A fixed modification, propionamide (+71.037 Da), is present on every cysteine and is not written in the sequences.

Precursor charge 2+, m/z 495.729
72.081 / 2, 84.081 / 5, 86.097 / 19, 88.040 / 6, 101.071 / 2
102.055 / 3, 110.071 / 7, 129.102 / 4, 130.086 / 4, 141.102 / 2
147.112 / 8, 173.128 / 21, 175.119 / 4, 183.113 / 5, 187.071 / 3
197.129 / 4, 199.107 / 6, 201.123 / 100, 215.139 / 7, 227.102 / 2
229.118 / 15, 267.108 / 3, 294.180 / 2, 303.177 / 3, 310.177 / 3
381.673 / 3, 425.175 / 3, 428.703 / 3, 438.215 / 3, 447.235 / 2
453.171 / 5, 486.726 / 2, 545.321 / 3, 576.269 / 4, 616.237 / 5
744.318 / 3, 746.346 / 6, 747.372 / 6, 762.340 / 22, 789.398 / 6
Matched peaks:
84.081 → Imm-K-NH3
86.097 → Imm-L/I
88.040 → a1
102.055 → Imm-E
110.071 → Imm-H
129.102 → y1-H2O
130.086 → y1-NH3
147.112 → y1
187.071 → int(GE)
201.123 → a2
229.118 → b2
294.180 → y2
381.673 → y6(2+)
438.215 → y7(2+)
447.235 → y3
486.726 → parent-H2O(2+)
762.340 → y6
Leading candidate: DLGEEH(+15.99)FK (likely, 75%); or other (unlikely, 25%)
Observed mass: 989.443 Da

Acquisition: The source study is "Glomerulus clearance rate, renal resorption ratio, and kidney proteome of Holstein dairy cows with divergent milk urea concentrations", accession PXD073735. The material is from Bos taurus. Sample details: strain: German Holstein; material: kidney cortex and medulla; medium: total mixed ration, 15% crude protein. Proteolysis: trypsin. Acquisition was done on Q Exactive HF.